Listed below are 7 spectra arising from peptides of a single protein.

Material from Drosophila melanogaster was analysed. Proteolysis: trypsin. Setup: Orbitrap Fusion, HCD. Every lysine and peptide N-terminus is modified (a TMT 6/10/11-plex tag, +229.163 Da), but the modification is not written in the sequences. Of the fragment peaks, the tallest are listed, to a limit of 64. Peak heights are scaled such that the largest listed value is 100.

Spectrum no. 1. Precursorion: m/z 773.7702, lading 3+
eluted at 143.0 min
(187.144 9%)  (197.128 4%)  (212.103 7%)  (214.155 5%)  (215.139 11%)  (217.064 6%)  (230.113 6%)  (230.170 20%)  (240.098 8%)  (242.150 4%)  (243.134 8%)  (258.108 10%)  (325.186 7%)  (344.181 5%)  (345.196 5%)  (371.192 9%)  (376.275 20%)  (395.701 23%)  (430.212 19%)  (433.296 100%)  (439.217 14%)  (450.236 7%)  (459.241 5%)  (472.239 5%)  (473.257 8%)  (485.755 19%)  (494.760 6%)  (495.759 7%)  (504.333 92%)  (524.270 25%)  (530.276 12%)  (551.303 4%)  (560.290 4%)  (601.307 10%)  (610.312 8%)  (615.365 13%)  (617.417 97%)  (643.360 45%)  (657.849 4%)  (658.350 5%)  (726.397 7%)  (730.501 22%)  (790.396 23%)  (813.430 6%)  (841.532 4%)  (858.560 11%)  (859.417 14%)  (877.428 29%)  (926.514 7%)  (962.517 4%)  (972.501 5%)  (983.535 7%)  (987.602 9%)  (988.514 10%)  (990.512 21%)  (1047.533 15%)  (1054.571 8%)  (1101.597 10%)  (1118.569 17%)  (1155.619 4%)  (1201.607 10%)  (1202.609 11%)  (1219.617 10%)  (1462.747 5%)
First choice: DQGIM(+15.99)SLGATLEQIIAGK 0.99
Interpreted peaks: y1 at 376.275 | y2 at 433.296 | y3 at 504.333 | y4 at 617.417 | y5 at 730.501 | y6 at 858.560 | y7 at 987.602 | b1 at 345.196 | b2 at 473.257 | b3 at 530.276 | b4 at 643.360 | b5 at 790.396 | b6 at 877.428 | b7 at 990.512 | b8 at 1047.533 | b9 at 1118.569 | b10 at 1219.617 | y6-NH3 at 841.532 | b5-CH4SO at 726.397 | b6-CH4SO at 813.430 | b6-H2O at 859.417 | b7-CH4SO at 926.514 | b7-H2O at 972.501 | b8-CH4SO at 983.535 | b9-CH4SO at 1054.571 | b10-CH4SO at 1155.619 | b10-H2O at 1201.607 | a4 at 615.365 | a7 at 962.517 | internal TL-CO at 187.144 | internal TL-H2O at 197.128 | internal GAT-H2O at 212.103 | internal QI-CO at 214.155 | internal TL at 215.139 | internal GAT at 230.113 | internal EQ-H2O at 240.098 | internal QI at 242.150 | internal LE at 243.134 | internal EQ at 258.108 | internal TLE at 344.181 | internal LEQ at 371.192 | internal TLEQ at 472.239 | intact tag at 230.170 | b10-H2O 13C at 1202.609

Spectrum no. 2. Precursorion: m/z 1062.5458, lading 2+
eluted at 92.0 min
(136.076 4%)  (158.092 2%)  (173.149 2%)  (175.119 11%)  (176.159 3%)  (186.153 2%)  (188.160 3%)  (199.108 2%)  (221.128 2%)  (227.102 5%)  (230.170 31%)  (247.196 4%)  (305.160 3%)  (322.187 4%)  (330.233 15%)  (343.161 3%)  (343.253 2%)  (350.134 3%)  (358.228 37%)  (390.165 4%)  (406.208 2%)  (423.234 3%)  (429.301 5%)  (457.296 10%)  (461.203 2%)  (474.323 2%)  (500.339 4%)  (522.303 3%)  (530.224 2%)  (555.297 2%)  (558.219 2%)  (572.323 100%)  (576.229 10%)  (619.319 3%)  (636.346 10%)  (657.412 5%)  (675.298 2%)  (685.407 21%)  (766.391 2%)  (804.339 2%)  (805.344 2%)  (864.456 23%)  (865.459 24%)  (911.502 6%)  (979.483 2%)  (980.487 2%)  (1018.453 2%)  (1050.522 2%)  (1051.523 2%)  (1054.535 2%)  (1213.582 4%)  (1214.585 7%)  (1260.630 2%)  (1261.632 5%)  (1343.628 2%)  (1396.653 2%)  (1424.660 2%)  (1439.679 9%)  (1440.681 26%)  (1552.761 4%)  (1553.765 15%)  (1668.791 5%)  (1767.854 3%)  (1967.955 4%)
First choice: QVDIPEYADVENVTFR 0.99
Interpreted peaks: y1 at 175.119 | y2 at 322.187 | y3 at 423.234 | y4 at 522.303 | y5 at 636.346 | y7 at 864.456 | y8 at 979.483 | y9 at 1050.522 | y10 at 1213.582 | y12 at 1439.679 | y13 at 1552.761 | b1 at 358.228 | b2 at 457.296 | b3 at 572.323 | b4 at 685.407 | b6 at 911.502 | b9 at 1260.630 | y1-NH3 at 158.092 | y2-NH3 at 305.160 | y3-NH3 at 406.208 | y5-NH3 at 619.319 | b3-NH3 at 555.297 | a1 at 330.233 | a2 at 429.301 | a4 at 657.412 | internal PE-CO at 199.108 | internal PE at 227.102 | internal VEN at 343.161 | internal YAD at 350.134 | internal PEY at 390.165 | internal PEYA at 461.203 | internal PEYAD at 576.229 | internal PEYADV at 675.298 | Y immonium at 136.076 | intact tag at 230.170 | y7 13C at 865.459 | y8 13C at 980.487 | y9 13C at 1051.523

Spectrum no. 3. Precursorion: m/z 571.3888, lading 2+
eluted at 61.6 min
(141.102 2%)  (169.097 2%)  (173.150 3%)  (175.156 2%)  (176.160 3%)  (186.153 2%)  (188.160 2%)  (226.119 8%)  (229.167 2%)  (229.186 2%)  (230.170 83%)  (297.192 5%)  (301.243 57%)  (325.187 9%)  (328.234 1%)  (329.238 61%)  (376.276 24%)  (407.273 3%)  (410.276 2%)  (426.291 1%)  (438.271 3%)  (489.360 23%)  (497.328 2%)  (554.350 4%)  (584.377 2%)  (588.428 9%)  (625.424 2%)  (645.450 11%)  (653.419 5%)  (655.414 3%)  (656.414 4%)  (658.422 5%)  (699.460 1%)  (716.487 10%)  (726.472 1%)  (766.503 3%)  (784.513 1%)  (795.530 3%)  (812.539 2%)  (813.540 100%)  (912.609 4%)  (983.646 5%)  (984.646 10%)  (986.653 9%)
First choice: VPAGVLK 0.99
Interpreted peaks: y1 at 376.276 | y2 at 489.360 | y3 at 588.428 | y4 at 645.450 | y5 at 716.487 | y6 at 813.540 | y6++ at 407.273 | b1 at 329.238 | b2 at 426.291 | b3 at 497.328 | b4 at 554.350 | b5 at 653.419 | b6 at 766.503 | y5-NH3 at 699.460 | a1 at 301.243 | a5 at 625.424 | internal PA-CO at 141.102 | internal PA at 169.097 | internal PAG at 226.119 | internal PAGV at 325.187 | internal PAGVL at 438.271 | intact tag at 230.170

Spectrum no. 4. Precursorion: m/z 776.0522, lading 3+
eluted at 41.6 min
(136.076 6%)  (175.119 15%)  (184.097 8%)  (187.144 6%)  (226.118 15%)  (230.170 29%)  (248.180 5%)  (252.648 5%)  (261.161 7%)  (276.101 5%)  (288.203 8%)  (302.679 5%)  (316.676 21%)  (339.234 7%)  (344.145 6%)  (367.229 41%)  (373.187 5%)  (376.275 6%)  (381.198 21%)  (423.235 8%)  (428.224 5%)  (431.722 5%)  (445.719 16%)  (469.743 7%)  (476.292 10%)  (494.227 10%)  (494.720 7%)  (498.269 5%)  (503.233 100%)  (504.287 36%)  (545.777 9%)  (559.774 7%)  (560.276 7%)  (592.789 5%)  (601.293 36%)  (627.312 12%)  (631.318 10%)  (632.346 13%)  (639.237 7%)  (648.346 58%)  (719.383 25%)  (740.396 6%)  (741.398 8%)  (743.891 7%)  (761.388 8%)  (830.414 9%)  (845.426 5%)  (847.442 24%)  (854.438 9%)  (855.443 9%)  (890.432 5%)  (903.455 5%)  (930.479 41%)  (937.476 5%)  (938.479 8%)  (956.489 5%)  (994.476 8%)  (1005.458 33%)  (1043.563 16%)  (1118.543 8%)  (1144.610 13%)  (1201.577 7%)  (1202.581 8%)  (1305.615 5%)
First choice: HHQEEDITIM(+15.99)QAPQFTR 0.99
Interpreted peaks: y1 at 175.119 | y3 at 423.235 | y5 at 648.346 | y6 at 719.383 | y7 at 847.442 | y8 at 994.476 | b1 at 367.229 | b2 at 504.287 | b2++ at 252.648 | b3 at 632.346 | b3++ at 316.676 | b4 at 761.388 | b4++ at 381.198 | b5 at 890.432 | b5++ at 445.719 | b6 at 1005.458 | b6++ at 503.233 | b7 at 1118.543 | b7++ at 559.774 | y5-NH3 at 631.318 | y7-NH3 at 830.414 | y8-CH4SO at 930.479 | y9-CH4SO at 1043.563 | y10-CH4SO at 1144.610 | b6-H2O++ at 494.227 | b6-NH3++ at 494.720 | b8-H2O at 1201.577 | b8-H2O++ at 601.293 | a1 at 339.234 | a2 at 476.292 | internal PQ at 226.118 | internal M(+15.99)Q at 276.101 | internal PQF at 373.187 | intact tag at 230.170 | b7++ 13C at 560.276 | b8-H2O 13C at 1202.581

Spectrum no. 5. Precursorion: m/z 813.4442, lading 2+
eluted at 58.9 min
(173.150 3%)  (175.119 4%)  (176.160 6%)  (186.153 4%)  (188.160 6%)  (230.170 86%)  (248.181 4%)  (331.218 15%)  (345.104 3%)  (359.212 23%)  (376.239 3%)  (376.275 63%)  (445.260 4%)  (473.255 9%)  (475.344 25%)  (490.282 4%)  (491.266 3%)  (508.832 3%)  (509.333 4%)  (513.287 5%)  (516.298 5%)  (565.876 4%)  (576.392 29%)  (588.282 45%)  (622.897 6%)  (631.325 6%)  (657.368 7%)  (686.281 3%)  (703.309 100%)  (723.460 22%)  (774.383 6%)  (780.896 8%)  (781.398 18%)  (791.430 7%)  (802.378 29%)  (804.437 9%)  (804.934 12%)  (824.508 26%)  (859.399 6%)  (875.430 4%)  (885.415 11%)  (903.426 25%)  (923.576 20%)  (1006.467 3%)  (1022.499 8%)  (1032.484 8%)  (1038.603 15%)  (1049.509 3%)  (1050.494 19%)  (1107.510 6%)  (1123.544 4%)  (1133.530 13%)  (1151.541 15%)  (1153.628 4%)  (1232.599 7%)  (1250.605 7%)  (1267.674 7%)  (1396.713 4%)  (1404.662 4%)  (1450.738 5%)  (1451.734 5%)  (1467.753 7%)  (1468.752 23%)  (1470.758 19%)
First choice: ENDDVTFTVK 0.99
Interpreted peaks: y1 at 376.275 | y2 at 475.344 | y3 at 576.392 | y4 at 723.460 | y5 at 824.508 | y6 at 923.576 | y7 at 1038.603 | y8 at 1153.628 | y9 at 1267.674 | b1 at 359.212 | b2 at 473.255 | b3 at 588.282 | b4 at 703.309 | b5 at 802.378 | b6 at 903.426 | b7 at 1050.494 | b8 at 1151.541 | b9 at 1250.605 | b4-NH3 at 686.281 | b6-H2O at 885.415 | b7-H2O at 1032.484 | b8-H2O at 1133.530 | b9-H2O at 1232.599 | a1 at 331.218 | a2 at 445.260 | a5 at 774.383 | a6 at 875.430 | a7 at 1022.499 | a8 at 1123.544 | p-H2O++ at 804.437 | p-NH3++ at 804.934 | internal NDD at 345.104 | intact tag at 230.170

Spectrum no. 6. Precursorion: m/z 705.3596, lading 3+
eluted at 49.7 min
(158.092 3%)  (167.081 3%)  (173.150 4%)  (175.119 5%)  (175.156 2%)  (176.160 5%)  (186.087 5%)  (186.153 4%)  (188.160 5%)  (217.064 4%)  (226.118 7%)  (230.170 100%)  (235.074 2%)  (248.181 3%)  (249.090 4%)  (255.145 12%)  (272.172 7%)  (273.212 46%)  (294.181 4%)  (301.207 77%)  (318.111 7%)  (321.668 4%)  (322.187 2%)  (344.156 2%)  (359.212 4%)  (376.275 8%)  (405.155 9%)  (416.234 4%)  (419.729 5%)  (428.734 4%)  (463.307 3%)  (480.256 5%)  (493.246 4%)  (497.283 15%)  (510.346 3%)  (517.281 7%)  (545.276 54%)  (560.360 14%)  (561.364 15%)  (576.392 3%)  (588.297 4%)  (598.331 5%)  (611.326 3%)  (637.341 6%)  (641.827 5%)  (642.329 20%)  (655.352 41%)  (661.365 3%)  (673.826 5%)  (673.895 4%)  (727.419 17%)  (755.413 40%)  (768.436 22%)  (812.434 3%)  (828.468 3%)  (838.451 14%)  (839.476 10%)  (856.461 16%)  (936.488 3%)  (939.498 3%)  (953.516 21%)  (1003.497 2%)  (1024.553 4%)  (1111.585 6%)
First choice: EGEPITM(+15.99)SANAIGTPQPR 0.90
Interpreted peaks: y1 at 175.119 | y2 at 272.172 | y4 at 497.283 | y5 at 598.331 | y6 at 655.352 | y7 at 768.436 | y8 at 839.476 | y9 at 953.516 | y10 at 1024.553 | y11 at 1111.585 | b1 at 359.212 | b2 at 416.234 | b3 at 545.276 | b4 at 642.329 | b5 at 755.413 | b6 at 856.461 | b7 at 1003.497 | y1-NH3 at 158.092 | y2-NH3 at 255.145 | y4-NH3 at 480.256 | y6-H2O at 637.341 | y9-NH3 at 936.488 | b6-H2O at 838.451 | b7-CH4SO at 939.498 | a3 at 517.281 | a5 at 727.419 | a6 at 828.468 | internal AN at 186.087 | internal M(+15.99)S-H2O at 217.064 | internal PQ at 226.118 | internal M(+15.99)S at 235.074 | internal TM(+15.99) at 249.090 | internal SANA at 344.156 | intact tag at 230.170

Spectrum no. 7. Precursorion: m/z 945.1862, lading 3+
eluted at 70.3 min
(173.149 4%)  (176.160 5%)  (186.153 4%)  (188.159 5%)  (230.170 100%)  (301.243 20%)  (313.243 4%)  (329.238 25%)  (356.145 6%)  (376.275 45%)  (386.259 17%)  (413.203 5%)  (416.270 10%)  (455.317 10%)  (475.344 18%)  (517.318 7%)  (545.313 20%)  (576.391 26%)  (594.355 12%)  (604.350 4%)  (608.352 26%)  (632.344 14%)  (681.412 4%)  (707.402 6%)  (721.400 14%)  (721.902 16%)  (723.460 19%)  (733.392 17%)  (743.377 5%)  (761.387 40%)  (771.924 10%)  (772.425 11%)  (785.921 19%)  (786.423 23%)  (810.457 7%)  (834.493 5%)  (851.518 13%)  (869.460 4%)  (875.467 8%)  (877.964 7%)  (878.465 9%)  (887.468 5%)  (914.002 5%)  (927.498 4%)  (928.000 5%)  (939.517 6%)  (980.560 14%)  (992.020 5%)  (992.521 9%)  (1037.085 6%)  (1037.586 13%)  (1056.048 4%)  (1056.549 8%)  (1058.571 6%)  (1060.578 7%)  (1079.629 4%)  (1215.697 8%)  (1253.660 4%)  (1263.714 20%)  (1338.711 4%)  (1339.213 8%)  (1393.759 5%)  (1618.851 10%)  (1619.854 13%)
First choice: VSESEPKPEEPSVEQFTVK 0.99
Interpreted peaks: y1 at 376.275 | y2 at 475.344 | y3 at 576.391 | y4 at 723.460 | y5 at 851.518 | y6 at 980.560 | y7 at 1079.629 | y9 at 1263.714 | y12 at 1618.851 | y14++ at 1037.085 | b1 at 329.238 | b2 at 416.270 | b3 at 545.313 | b4 at 632.344 | b5 at 761.387 | b7 at 1215.697 | b7++ at 608.352 | b9++ at 721.400 | b10++ at 785.921 | b12++ at 877.964 | b13++ at 927.498 | b14++ at 992.020 | b15++ at 1056.048 | y5-NH3 at 834.493 | b5-H2O at 743.377 | a1 at 301.243 | a3 at 517.318 | a4 at 604.350 | a5 at 733.392 | p-NH3+++ at 939.517 | internal PEE at 356.145 | internal EPSV at 413.203 | internal PK at 455.317 | internal EPKP at 681.412 | internal PKPEE at 810.457 | intact tag at 230.170 | b9++ 13C at 721.902 | b10++ 13C at 786.423 | b12++ 13C at 878.465 | b13++ 13C at 928.000 | b14++ 13C at 992.521 | y14++ 13C at 1037.586 | b15++ 13C at 1056.549 | y12 13C at 1619.854

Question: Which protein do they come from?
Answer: Titin (sls, Q9I7U4).